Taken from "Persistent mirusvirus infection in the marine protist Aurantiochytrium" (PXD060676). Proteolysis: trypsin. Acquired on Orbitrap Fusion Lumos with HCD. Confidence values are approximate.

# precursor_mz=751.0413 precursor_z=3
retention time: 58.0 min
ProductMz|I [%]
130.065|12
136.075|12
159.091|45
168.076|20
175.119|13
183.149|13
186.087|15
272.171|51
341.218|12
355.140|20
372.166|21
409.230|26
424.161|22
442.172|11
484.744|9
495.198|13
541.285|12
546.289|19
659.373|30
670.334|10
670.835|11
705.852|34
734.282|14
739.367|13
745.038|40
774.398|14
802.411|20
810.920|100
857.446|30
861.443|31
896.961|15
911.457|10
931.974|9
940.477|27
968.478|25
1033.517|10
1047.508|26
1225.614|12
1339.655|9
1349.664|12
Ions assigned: 175.119 y1 +R | 272.171 y2 +P | 409.230 y3 +H | 546.289 y4 +H | 659.373 y5 +I | 774.398 y6 +D | 911.457 y7 +H | 968.478 y8 +G | 484.744 y8++ | 541.285 y9++ +L | 1225.614 y11 +GS | 1339.655 y12 +N | 670.334 y12++ | 705.852 y13++ +A | 810.920 y15++ +PI | 861.443 y16++ +T | 896.961 y17++ +A | 940.477 y18++ +S | 1033.517 y19++ +W | 186.087 b2 +QG | 372.166 b3 +W | 739.367 b15++ | 802.411 y15-NH3++ | 931.974 y18-NH3++ | 168.076 b2-H2O | 355.140 b3-NH3 | 442.172 b4-NH3 | 745.038 parent-H2O+++ | 159.091 imm(W) | 670.835 y12++ iso1
Best match: QGWSATPIANGSLGHDIHHPR [99%]
Mods: none | Chemical formula: C98H147N33O29 | Error: -1.0 ppm | Share of listed intensity explained: 81% | Backbone bonds with an ion: 17 of 20 | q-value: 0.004 | Measured neutral mass: 2250.102 Da